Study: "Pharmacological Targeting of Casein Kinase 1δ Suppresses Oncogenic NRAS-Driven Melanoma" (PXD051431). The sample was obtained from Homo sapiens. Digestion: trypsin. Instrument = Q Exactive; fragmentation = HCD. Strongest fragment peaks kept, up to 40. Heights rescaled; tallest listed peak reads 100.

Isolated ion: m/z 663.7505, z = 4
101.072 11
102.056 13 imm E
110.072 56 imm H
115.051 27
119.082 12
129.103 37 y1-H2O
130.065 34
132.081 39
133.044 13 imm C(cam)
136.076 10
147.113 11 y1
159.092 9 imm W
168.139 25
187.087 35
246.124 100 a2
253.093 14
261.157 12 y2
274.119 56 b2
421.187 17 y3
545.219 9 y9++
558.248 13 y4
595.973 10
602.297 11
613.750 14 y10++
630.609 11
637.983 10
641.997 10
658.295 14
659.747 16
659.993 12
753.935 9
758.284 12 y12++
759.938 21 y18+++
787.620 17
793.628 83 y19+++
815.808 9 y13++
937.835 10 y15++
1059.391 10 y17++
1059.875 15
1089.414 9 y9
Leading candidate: SWTC[Carbamidomethyl]DKEDDC[Carbamidomethyl]EHGEDETHC[Carbamidomethyl]NK [99%]
Modified residues: carbamidomethylation on C4, carbamidomethylation on C10 and carbamidomethylation on C19 | Elemental formula: C103H150N32O45S3 | Theoretical neutral mass: 2650.9595 Da | Bonds covered: 12 of 20 | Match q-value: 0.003 | From protein: Prolow-density lipoprotein receptor-related protein 1 (LRP1, Q07954) | Position in protein: 2712-2732 | Species: Homo sapiens | Measured neutral mass: 2650.973 Da | Order taken from the database: S1-W2, D5-K6, E7-D8, C10-E11, G13-T17